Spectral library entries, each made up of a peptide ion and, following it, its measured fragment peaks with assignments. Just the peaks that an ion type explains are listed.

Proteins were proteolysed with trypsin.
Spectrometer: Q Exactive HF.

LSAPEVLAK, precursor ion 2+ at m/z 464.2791
mass:70.066, rel:18, ann:imm. P
mass:72.081, rel:7, ann:imm. V
mass:84.045, rel:1, ann:imm. E-18
mass:84.081, rel:4, ann:imm. K-17
mass:86.097, rel:100, ann:imm. L/I
mass:129.102, rel:8, ann:y1-18
mass:130.086, rel:3, ann:y1-17
mass:131.081, rel:1, ann:int SA-28
mass:141.102, rel:2, ann:int AP-28
mass:147.112, rel:7, ann:y1
mass:159.076, rel:2, ann:int SA
mass:169.097, rel:1, ann:int AP
mass:173.128, rel:19, ann:a2
mass:183.113, rel:28, ann:b2-18
mass:199.107, rel:2, ann:int PE-28
mass:200.140, rel:1, ann:y2-18
mass:201.123, rel:14, ann:b2
mass:218.149, rel:5, ann:y2
mass:227.102, rel:8, ann:int PE
mass:254.149, rel:11, ann:b3-18
mass:298.141, rel:1, ann:int APE
mass:326.170, rel:14, ann:int PEV
mass:328.702, rel:24, ann:y6^2+
mass:331.233, rel:8, ann:y3
mass:364.221, rel:2, ann:y7^2+
mass:397.208, rel:3, ann:int APEV
mass:430.302, rel:7, ann:y4
mass:439.256, rel:5, ann:int PEVL
mass:510.290, rel:5, ann:int PEVLA
mass:559.347, rel:5, ann:y5
mass:656.396, rel:24, ann:y6
mass:727.433, rel:9, ann:y7
mass:814.466, rel:10, ann:y8
Assignment confidence: 99%

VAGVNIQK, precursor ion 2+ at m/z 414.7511
mass:72.081, rel:100, ann:imm. V
mass:84.045, rel:2, ann:imm. Q-17
mass:84.081, rel:20, ann:imm. K-17
mass:86.097, rel:34, ann:imm. L/I
mass:87.056, rel:2, ann:imm. N
mass:101.071, rel:2, ann:imm. Q
mass:101.108, rel:2, ann:imm. K
mass:129.102, rel:16, ann:y1-18
mass:130.086, rel:3, ann:y1-17
mass:143.118, rel:27, ann:a2
mass:147.112, rel:6, ann:y1
mass:157.097, rel:1, ann:int GV
mass:171.112, rel:14, ann:b2
mass:200.140, rel:2, ann:a3
mass:228.135, rel:4, ann:b3
mass:242.151, rel:2, ann:int IQ
mass:257.160, rel:2, ann:y2-18
mass:258.144, rel:5, ann:y2-17
mass:271.140, rel:7, ann:int GVN
mass:275.171, rel:5, ann:y2
mass:342.177, rel:1, ann:int AGVN
mass:384.224, rel:3, ann:int GVNI
mass:388.255, rel:3, ann:y3
mass:455.258, rel:2, ann:int VNIQ
mass:502.298, rel:4, ann:y4
mass:601.362, rel:4, ann:y5
mass:658.387, rel:9, ann:y6
mass:729.426, rel:4, ann:y7
Assignment confidence: 99%

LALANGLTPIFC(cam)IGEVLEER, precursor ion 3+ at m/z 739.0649
mass:175.119, rel:20, ann:y1
mass:183.149, rel:8, ann:int PI-28
mass:185.128, rel:7, ann:b2
mass:211.144, rel:6, ann:int PI
mass:304.162, rel:16, ann:y2
mass:433.203, rel:9, ann:y3
mass:523.282, rel:7, ann:b6-17
mass:546.288, rel:22, ann:y4
mass:636.373, rel:5, ann:b7-17
mass:645.352, rel:23, ann:y5
mass:731.383, rel:5, ann:y12^2+
mass:736.430, rel:10, ann:b8-18
mass:754.436, rel:6, ann:b8
mass:774.390, rel:7, ann:y6
mass:831.415, rel:100, ann:y7
mass:944.501, rel:36, ann:y8
mass:964.569, rel:4, ann:b10
mass:1104.537, rel:6, ann:y9
mass:1251.605, rel:16, ann:y10
mass:1461.721, rel:5, ann:y12
Assignment confidence: 99%

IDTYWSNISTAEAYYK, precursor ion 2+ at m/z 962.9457
mass:136.076, rel:100, ann:imm. Y
mass:147.113, rel:34, ann:y1
mass:159.092, rel:70, ann:imm. W
mass:201.124, rel:19, ann:a2
mass:229.118, rel:30, ann:b2
mass:312.156, rel:33, ann:b3-18
mass:330.165, rel:40, ann:b3
mass:473.238, rel:21, ann:y3
mass:544.276, rel:28, ann:y4
mass:932.430, rel:38, ann:y8
mass:1141.538, rel:67, ann:y10-18
mass:1159.567, rel:36, ann:y10
mass:1246.581, rel:84, ann:y11
mass:1432.667, rel:39, ann:y12
Assignment confidence: 90%

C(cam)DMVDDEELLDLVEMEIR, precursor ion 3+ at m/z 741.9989
mass:175.119, rel:31, ann:y1
mass:199.181, rel:6, ann:int LL-28
mass:201.123, rel:25, ann:int LD-28
mass:215.139, rel:6, ann:int EL-28
mass:227.175, rel:7, ann:int LL
mass:229.118, rel:29, ann:int LD
mass:243.135, rel:26, ann:int EL
mass:261.090, rel:5, ann:int EM
mass:276.063, rel:17, ann:b2
mass:288.202, rel:42, ann:y2
mass:342.201, rel:21, ann:int LLD
mass:407.104, rel:38, ann:b3
mass:417.242, rel:14, ann:y3
mass:506.172, rel:17, ann:b4
mass:548.287, rel:35, ann:y4
mass:621.202, rel:8, ann:b5
mass:677.326, rel:97, ann:y5
mass:776.394, rel:100, ann:y6
mass:865.261, rel:15, ann:b7
mass:889.482, rel:50, ann:y7
mass:976.297, rel:6, ann:b8-18
mass:994.313, rel:58, ann:b8
mass:1004.504, rel:92, ann:y8
mass:1107.384, rel:18, ann:b9
mass:1117.571, rel:26, ann:y9
Assignment confidence: 99%

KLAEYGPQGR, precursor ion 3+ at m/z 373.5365
mass:84.045, rel:7, ann:imm. E-18
mass:84.081, rel:52, ann:imm. K-17
mass:86.097, rel:100, ann:imm. L/I
mass:101.071, rel:5, ann:imm. Q
mass:101.108, rel:4, ann:a1
mass:102.055, rel:5, ann:imm. E
mass:127.086, rel:7, ann:int GP-28
mass:136.076, rel:72, ann:imm. Y
mass:155.082, rel:4, ann:int GP
mass:158.093, rel:6, ann:y1-17
mass:175.119, rel:16, ann:y1
mass:185.128, rel:4, ann:int LA
mass:220.617, rel:8, ann:y4-17^2+
mass:226.118, rel:5, ann:int PQ
mass:229.129, rel:27, ann:y4^2+
mass:232.140, rel:15, ann:y2
mass:242.186, rel:8, ann:b2
mass:257.641, rel:4, ann:y5^2+
mass:343.172, rel:13, ann:y3-17
mass:360.198, rel:25, ann:y3
mass:414.270, rel:3, ann:a4
mass:424.256, rel:4, ann:b4-18
mass:442.265, rel:19, ann:b4
mass:457.251, rel:30, ann:y4
mass:514.272, rel:16, ann:y5
mass:605.326, rel:4, ann:b5
mass:662.350, rel:4, ann:b6
Assignment confidence: 99%